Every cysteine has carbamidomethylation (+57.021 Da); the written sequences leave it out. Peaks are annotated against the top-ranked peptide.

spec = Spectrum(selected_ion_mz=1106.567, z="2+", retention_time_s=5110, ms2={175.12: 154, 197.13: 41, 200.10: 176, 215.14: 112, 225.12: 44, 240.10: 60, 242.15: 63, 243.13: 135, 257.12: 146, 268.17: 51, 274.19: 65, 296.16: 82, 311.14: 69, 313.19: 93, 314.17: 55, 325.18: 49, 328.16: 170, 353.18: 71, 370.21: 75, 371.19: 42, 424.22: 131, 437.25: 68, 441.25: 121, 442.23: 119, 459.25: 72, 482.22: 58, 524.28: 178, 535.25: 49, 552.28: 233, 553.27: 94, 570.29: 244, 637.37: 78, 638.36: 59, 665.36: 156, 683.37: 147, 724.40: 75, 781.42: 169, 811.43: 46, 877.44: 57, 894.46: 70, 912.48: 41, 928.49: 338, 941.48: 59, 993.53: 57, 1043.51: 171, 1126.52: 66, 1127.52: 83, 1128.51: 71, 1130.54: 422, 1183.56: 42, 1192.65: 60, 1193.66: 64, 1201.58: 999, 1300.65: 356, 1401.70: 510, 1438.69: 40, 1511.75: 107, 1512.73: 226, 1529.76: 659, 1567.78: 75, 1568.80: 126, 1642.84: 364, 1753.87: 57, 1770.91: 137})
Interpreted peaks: y1 175.12, y2 274.19, y3 437.25, y4 524.28, y5 637.37, y6 724.40, y7 781.42, y8 928.49, y9 1043.51, y10 1130.54, y11 1201.58, y12 1300.65, y13 1401.70, y14 1529.76, y15 1642.84, y16 1770.91, b2 243.13, b3 314.17, b4 442.23, b5 570.29, b6 683.37, b7 811.43, b8 912.48, y11-H2O 1183.56, y14-H2O 1511.75, y14-NH3 1512.73, y16-NH3 1753.87, y16-NH3^2 877.44, y17-NH3^2 941.48, b2-H2O 225.12, b3-H2O 296.16, b4-H2O 424.22, b5-H2O 552.28, b6-H2O 665.36, b8-H2O 894.46, b9-H2O 993.53, a2 215.14, int. AQ 200.10, int. QI 242.15, int. QQ 257.12, int. LAQ 313.19, int. AQQ 328.16, int. QQI 370.21, int. LAQQ 441.25
Putative peptide: ELAQQIQTVASDFGSLSYVR
Chance of being right: 99%
Elemental formula: C97H154N26O33
Intensity explained: 86%
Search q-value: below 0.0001
Residues whose order the peaks leave open: E1-L2

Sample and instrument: Sample: Nasonia vitripennis. The proteins had been digested by trypsin. Analysis was carried out on Q Exactive HF.